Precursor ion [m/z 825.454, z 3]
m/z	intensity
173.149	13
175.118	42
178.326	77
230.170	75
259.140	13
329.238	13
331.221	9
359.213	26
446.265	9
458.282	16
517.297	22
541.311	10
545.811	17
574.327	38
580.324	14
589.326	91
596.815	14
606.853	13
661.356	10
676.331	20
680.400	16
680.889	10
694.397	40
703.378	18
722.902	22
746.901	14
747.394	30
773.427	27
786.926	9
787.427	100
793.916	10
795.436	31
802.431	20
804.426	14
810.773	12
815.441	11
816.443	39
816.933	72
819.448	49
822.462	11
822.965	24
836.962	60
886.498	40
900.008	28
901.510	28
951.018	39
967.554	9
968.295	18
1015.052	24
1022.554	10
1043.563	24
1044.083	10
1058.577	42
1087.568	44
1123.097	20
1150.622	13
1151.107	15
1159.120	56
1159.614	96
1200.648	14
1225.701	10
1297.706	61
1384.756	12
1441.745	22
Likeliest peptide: (+229.16)-ESTEK(+229.16)GSPLGEVVEQGITR
Posterior probability: 99%
Formula: C100[13C]8H182N26[15N]2O37
Calculated monoisotopic mass: 2473.3430 Da
Explained intensity: 64%
From protein: Small ribosomal subunit protein mS29 (DAP3, P51398)
Position in protein: 214-232
Precursor neutral mass: 2473.340 Da
Peak labels:
173.149	13	none
175.118	42	y1
178.326	77	none
230.170	75	tag ion
259.140	13	y2-NH3
329.238	13	none
331.221	9	a1
359.213	26	b1
446.265	9	y4
458.282	16	none
517.297	22	b5++
541.311	10	none
545.811	17	b6++
574.327	38	y5
580.324	14	b7-H2O++
589.326	91	b7++
596.815	14	none
606.853	13	none
661.356	10	none
676.331	20	b4
680.400	16	none
680.889	10	none
694.397	40	b9++
703.378	18	y6
722.902	22	b10++
746.901	14	none
747.394	30	none
773.427	27	none
786.926	9	none
787.427	100	b11++
793.916	10	none
795.436	31	none
802.431	20	y7
804.426	14	none
810.773	12	none
815.441	11	none
816.443	39	none
816.933	72	none
819.448	49	prec-H2O+++
822.462	11	none
822.965	24	none
836.962	60	b12++
886.498	40	b13++
900.008	28	y15++
901.510	28	y8
951.018	39	b14++
967.554	9	none
968.295	18	none
1015.052	24	b15++
1022.554	10	none
1043.563	24	b16++
1044.083	10	none
1058.577	42	y18++
1087.568	44	y10
1123.097	20	none
1150.622	13	b18++
1151.107	15	none
1159.120	56	none
1159.614	96	b7-H2O
1200.648	14	y11
1225.701	10	none
1297.706	61	y12
1384.756	12	y13
1441.745	22	y14

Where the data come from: Origin (species): Homo sapiens. Recorded for this sample: material: cultured cells. Digestion protease: trypsin. Precursors were fragmented using HCD; instrument: Orbitrap Fusion Lumos.